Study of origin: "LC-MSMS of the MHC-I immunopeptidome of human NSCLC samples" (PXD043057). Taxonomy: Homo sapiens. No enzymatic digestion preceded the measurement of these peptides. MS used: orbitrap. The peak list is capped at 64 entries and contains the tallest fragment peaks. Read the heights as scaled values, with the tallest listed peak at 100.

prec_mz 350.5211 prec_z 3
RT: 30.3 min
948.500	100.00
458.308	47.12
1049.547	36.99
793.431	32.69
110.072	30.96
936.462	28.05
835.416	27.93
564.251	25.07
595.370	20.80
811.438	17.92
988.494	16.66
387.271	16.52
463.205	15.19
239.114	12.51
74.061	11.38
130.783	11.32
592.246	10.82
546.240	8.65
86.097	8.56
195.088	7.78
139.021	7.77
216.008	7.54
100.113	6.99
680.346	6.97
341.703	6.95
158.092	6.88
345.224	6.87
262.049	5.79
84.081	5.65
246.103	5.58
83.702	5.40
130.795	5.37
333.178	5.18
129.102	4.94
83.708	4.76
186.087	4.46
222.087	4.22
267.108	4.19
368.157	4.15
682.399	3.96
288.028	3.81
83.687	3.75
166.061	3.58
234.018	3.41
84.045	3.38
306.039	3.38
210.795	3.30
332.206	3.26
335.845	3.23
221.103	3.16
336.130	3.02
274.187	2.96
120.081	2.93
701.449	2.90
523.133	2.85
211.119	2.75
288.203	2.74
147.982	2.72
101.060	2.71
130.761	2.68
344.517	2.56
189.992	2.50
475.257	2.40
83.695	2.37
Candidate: THESHAVRL [confident]
Chemical formula: C44H72N16O14; Monoisotopic mass: 1048.5414 Da; Precursor error: +0.1 ppm; Intensity explained: 60%; Bonds covered: 7 of 8; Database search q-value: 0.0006; From protein: Microtubule cross-linking factor 2 (MTCL2, O94964); Location: 636-644; Taxon: Homo sapiens; Observed mass: 1048.541 Da
Ions assigned: 74.061 a1; 84.045 imm. E-H2O; 86.097 imm. L/I; 110.072 imm. H; 211.119 a2; 221.103 b2-H2O; 239.114 b2; 267.108 internal HE; 288.203 y2; 341.703 y6^2+; 344.517 p-H2O^3+; 368.157 b3; 387.271 y3; 458.308 y4; 564.251 a5; 592.246 b5; 595.370 y5; 682.399 y6; 793.431 y7-H2O; 811.438 y7; 948.500 y8; 1049.547 p